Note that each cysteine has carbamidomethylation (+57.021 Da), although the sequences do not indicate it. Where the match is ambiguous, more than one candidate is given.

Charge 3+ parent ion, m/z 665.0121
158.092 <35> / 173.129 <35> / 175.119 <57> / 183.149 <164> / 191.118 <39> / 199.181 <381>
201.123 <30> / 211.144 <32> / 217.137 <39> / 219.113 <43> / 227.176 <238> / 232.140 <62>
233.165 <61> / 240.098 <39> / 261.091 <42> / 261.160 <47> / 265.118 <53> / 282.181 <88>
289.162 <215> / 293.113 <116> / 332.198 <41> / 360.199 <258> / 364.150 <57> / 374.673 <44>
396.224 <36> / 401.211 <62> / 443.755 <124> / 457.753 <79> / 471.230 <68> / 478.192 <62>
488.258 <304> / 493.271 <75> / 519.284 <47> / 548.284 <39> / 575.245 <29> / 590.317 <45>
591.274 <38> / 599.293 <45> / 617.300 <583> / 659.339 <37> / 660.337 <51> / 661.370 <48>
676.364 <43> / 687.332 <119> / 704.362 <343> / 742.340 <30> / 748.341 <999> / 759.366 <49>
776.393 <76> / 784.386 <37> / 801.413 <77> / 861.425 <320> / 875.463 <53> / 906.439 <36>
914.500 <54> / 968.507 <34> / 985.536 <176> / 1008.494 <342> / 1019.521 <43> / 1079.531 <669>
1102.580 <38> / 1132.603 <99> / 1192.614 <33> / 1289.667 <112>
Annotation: 175.119: y1, 232.140: y2, 289.162: y3, 360.199: y4, 488.258: y5, 617.300: y6, 748.341: y7, 374.673: y7^2, 861.425: y8, 1008.494: y9, 1079.531: y10, 1192.614: y11, 1289.667: y12, 227.176: b2, 519.284: b4, 590.317: b5, 704.362: b6, 801.413: b7, 914.500: b8, 985.536: b9, 1132.603: b10, 158.092: y1-NH3, 471.230: y5-NH3, 599.293: y6-H2O, 687.332: b6-NH3, 784.386: b7-NH3, 968.507: b9-NH3, 199.181: a2, 676.364: a6, 659.339: parent-NH3^3, 183.149: internal-PI-CO, 191.118: internal-AF-CO, 211.144: internal-PI, 219.113: internal-AF, 233.165: internal-FL-CO, 261.091: internal-ME, 261.160: internal-FL, 265.118: internal-YE-CO, 282.181: internal-PIA, 293.113: internal-YE, 332.198: internal-IAF, 364.150: internal-YEA, 396.224: internal-ANPI, 478.192: internal-YEAN
Proposed peptide: LLYEANPIAFLMEQAGGR - 99%
PTMs: none
Chemical formula: C90H141N23O26S
Calculated mass: 1992.0139 Da
Precursor error: +0.3 ppm
Explained intensity: 87%
Bonds covered: 15 of 17
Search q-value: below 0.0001
Order taken from the database: Y3-E4

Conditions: The biological source of the sample is Cupriavidus necator H16. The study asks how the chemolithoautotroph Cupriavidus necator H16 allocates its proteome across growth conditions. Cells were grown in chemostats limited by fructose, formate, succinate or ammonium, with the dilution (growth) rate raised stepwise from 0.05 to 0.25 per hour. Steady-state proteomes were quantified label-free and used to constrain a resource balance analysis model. Sample conditions: strain: H16 (DSM 428); genome: GCA_000009285.2; material: whole cells; setting: chemostat steady state; medium: minimal medium, ammonium limitation (fructose carbon source); dilution rate: 0.20 per hour. enzyme=trypsin. The instrument was Q Exactive HF, and the fragmentation method was HCD.